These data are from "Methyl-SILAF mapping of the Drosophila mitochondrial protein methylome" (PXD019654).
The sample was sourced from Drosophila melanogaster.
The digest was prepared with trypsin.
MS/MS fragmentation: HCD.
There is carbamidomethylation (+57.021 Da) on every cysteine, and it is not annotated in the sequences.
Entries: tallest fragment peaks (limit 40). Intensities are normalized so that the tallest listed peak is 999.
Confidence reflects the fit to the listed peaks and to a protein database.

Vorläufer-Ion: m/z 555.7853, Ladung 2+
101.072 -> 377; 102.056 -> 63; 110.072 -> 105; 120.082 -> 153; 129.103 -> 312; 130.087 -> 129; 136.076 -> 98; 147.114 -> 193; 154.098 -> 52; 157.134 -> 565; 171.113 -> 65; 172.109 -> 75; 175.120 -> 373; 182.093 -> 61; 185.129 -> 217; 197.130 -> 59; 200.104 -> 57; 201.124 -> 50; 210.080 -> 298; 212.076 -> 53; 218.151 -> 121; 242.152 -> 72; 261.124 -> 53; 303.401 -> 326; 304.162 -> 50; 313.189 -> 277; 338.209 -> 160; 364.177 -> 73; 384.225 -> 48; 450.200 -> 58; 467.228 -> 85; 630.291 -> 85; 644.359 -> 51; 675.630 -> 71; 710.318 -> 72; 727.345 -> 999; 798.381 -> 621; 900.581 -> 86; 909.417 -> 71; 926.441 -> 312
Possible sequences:
- ALQAPYYER [99%]
Formula: C51H75N13O15
Calculated monoisotopic mass: 1109.5506 Da
Precursor mass error: +4.9 ppm
Share of listed intensity explained: 67%
Neutral mass: 1109.556 Da
Assigned peaks: 101.072 imm(Q), 102.056 imm(E), 136.076 imm(Y), 157.134 a2, 172.109 internal-QA-CO, 175.120 y1, 185.129 b2, 200.104 internal-QA, 242.152 internal-LQ, 261.124 internal-PY, 304.162 y2, 313.189 b3, 364.177 y5++, 384.225 b4, 450.200 y3-NH3, 467.228 y3, 630.291 y4, 710.318 y5-NH3, 727.345 y5, 798.381 y6, 909.417 y7-NH3, 926.441 y7